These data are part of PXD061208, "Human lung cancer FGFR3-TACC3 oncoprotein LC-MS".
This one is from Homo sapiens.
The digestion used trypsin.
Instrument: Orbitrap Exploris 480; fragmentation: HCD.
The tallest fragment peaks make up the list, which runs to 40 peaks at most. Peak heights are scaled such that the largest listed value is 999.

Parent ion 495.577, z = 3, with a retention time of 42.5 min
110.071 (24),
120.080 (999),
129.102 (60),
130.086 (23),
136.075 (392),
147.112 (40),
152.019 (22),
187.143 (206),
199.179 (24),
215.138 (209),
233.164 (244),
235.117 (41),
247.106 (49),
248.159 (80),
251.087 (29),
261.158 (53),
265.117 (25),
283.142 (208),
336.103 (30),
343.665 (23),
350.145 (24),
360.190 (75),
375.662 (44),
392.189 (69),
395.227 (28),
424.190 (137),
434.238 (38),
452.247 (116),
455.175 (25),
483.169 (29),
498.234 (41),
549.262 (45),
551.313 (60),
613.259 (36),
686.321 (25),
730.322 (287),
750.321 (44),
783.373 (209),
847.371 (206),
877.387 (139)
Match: FYTLIPHDFGM(+15.99)K, 90%
Elemental formula: C71H101N15O18S; Theoretical neutral mass: 1483.7170 Da; Share of listed intensity explained: 72%; Bonds covered: 5 of 11; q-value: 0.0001; From protein: Poly [ADP-ribose] polymerase 1 (PARP1, P09874); Organism: Homo sapiens; Neutral mass: 1483.709 Da; Order not shown by the fragments: F1-I5, F9-M11
Peak assignments:
110.071 (24) <imm(H)>,
120.080 (999) <imm(F)>,
129.102 (60) <y1-H2O>,
130.086 (23) <y1-NH3>,
136.075 (392) <imm(Y)>,
147.112 (40) <y1>,
152.019 (22) <unassigned>,
187.143 (206) <internal-TL-CO>,
199.179 (24) <unassigned>,
215.138 (209) <internal-TL>,
233.164 (244) <unassigned>,
235.117 (41) <internal-PH>,
247.106 (49) <internal-YT-H2O>,
248.159 (80) <unassigned>,
251.087 (29) <unassigned>,
261.158 (53) <unassigned>,
265.117 (25) <internal-YT>,
283.142 (208) <a2>,
336.103 (30) <unassigned>,
343.665 (23) <y6-CH4SO 2+>,
350.145 (24) <internal-PHD>,
360.190 (75) <unassigned>,
375.662 (44) <y6 2+>,
392.189 (69) <y7-CH4SO 2+>,
395.227 (28) <unassigned>,
424.190 (137) <y7 2+>,
434.238 (38) <y4-CH4SO>,
452.247 (116) <unassigned>,
455.175 (25) <unassigned>,
483.169 (29) <unassigned>,
498.234 (41) <y4>,
549.262 (45) <y5-CH4SO>,
551.313 (60) <unassigned>,
613.259 (36) <y5>,
686.321 (25) <y6-CH4SO>,
730.322 (287) <unassigned>,
750.321 (44) <y6>,
783.373 (209) <y7-CH4SO>,
847.371 (206) <y7>,
877.387 (139) <unassigned>